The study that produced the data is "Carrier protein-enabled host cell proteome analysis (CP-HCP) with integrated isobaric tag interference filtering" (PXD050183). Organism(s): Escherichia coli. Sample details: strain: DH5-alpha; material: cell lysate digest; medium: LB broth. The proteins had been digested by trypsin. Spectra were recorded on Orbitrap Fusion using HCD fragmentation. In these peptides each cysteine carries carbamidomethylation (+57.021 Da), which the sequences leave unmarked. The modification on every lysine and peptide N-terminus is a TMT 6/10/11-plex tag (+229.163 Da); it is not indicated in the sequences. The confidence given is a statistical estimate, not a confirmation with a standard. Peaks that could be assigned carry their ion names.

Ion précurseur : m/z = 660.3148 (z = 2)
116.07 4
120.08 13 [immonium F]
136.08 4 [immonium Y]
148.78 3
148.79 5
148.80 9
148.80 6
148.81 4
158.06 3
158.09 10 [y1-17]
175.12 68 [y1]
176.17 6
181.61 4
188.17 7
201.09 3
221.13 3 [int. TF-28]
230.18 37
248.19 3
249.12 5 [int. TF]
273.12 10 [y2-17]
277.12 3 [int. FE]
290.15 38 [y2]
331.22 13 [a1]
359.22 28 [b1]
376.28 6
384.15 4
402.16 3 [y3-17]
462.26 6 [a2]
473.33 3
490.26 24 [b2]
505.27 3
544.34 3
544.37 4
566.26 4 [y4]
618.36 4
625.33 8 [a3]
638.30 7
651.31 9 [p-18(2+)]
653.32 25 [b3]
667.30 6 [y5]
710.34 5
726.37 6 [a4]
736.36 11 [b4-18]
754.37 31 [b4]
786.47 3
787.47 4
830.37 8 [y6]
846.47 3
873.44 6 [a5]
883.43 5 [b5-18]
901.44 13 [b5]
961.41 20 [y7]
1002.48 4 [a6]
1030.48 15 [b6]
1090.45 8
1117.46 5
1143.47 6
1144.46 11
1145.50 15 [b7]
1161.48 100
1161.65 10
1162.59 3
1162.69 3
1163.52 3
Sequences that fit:
- EMYTFEDR | 99%
PTMs: only the fixed ones
Theoretical neutral mass: 1318.6066 Da
Matched intensity: 59%
From protein: Histidine--tRNA ligase (hisS, P60908)
Location: 66-73
Observed mass: 1318.615 Da
Order not fixed by the main ion series: none